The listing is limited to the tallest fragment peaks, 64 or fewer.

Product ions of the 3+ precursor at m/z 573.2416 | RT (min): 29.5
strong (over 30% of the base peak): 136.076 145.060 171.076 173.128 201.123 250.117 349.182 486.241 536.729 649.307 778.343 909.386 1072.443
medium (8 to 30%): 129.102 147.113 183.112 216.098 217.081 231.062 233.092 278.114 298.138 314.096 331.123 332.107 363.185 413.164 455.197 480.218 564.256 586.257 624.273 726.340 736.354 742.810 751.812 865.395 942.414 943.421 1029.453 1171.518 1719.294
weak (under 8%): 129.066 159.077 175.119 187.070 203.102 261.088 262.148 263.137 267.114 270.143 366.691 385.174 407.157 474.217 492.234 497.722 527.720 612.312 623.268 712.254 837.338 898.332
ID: SGADDTVYMEYHSSR, probability 0.99
Modified residues: none
Backbone bonds with an ion: 12 of 14
Protein match: General transcription and DNA repair factor IIH helicase/translocase subunit XPB (ERCC3, P19447)
Location: 751-765
Taxon: Homo sapiens
Peak identities:
  129.066 internal-GA
  136.076 immonium Y
  145.060 b2
  159.077 internal-AD-CO
  173.128 internal-TV-CO
  175.119 y1
  183.112 internal-TV-H2O
  187.070 internal-AD
  201.123 internal-TV
  216.098 b3
  217.081 internal-DT
  231.062 internal-DD
  261.088 internal-ME
  262.148 y2
  263.137 internal-VY
  314.096 internal-DDT-H2O
  331.123 b4
  332.107 internal-DDT
  349.182 y3
  455.197 y7 2+
  486.241 y4
  527.720 y8-H2O 2+
  536.729 y8 2+
  586.257 y9 2+
  649.307 y5
  742.810 y12-H2O 2+
  751.812 y12 2+
  778.343 y6
  909.386 y7
  1072.443 y8
  1171.518 y9

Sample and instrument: Species sampled: Homo sapiens. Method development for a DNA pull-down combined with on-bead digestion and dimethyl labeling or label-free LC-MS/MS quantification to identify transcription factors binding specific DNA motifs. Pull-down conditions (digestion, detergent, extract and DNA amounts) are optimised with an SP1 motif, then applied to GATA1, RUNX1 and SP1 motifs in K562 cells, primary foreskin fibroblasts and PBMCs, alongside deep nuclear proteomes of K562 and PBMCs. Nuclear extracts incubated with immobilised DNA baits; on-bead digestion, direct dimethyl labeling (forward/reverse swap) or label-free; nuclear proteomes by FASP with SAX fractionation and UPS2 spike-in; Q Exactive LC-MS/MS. Sample conditions: strain: K562; treatment: none (nuclear proteome); extract: nuclear extract, FASP digest; method: label-free, SAX fractionation; fraction: SAX pH 4. Ions fragmented via HCD.